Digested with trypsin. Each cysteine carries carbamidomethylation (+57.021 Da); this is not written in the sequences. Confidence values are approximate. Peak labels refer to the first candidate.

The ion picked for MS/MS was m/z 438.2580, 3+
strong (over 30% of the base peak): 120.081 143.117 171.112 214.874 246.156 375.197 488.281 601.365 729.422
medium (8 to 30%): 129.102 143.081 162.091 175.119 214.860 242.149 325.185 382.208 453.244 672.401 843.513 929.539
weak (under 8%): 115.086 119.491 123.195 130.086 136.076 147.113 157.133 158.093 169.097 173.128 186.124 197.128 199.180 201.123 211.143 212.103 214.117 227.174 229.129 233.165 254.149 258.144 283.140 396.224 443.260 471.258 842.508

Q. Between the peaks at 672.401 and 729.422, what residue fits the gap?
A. The spacing comes out at 57.021. That corresponds to glycine (G), residue mass 57.021.

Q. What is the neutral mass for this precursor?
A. Mass (neutral) 1311.752 Da, computed as (m/z − 1.00728) × 3.

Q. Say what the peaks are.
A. 175.119 is y1 | 246.156 is y2 | 375.197 is y3 | 488.281 is y4 | 601.365 is y5 | 672.401 is y6 | 729.422 is y7 | 842.508 is y8 | 929.539 is y9 | 171.112 is b2 | 242.149 is b3 | 471.258 is b6 | 158.093 is y1-NH3 | 229.129 is y2-NH3 | 453.244 is b6-H2O | 143.117 is a2 | 443.260 is a6 | 115.086 is internal AA-CO | 143.081 is internal AA | 173.128 is internal SL-CO | 199.180 is internal IL-CO | 201.123 is internal SL | 214.117 is internal AAA | 227.174 is internal IL | 258.144 is internal SLG

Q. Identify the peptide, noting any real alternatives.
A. GIAAASLGAILEAR 99%